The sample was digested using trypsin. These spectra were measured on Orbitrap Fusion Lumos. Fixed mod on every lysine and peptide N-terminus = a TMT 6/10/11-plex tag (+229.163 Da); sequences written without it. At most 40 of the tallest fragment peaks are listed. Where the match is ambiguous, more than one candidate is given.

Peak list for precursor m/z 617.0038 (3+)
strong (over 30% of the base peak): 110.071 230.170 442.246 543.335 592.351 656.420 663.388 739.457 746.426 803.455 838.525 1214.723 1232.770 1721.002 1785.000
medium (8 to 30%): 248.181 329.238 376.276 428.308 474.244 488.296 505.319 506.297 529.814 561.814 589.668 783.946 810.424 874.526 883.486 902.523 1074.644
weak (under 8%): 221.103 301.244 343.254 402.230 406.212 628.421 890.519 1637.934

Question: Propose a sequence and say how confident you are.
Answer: VVDLM[Oxidation]VHM[Oxidation]ASKE, confident, 99%

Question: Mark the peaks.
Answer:
110.071: imm H
230.170: intact tag
301.244: a1
329.238: b1
428.308: b2
442.246: y6-CH4SO++
474.244: y6++
488.296: y2-NH3
505.319: y2
543.335: b3
592.351: y3
628.421: a4
656.420: b4
663.388: y4
739.457: b5-CH4SO
746.426: y5-CH4SO
803.455: b5
810.424: y5
838.525: b6-CH4SO
874.526: a6
883.486: y6-CH4SO
902.523: b6

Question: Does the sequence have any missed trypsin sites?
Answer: Cleavage did not occur after K11; the total is 1.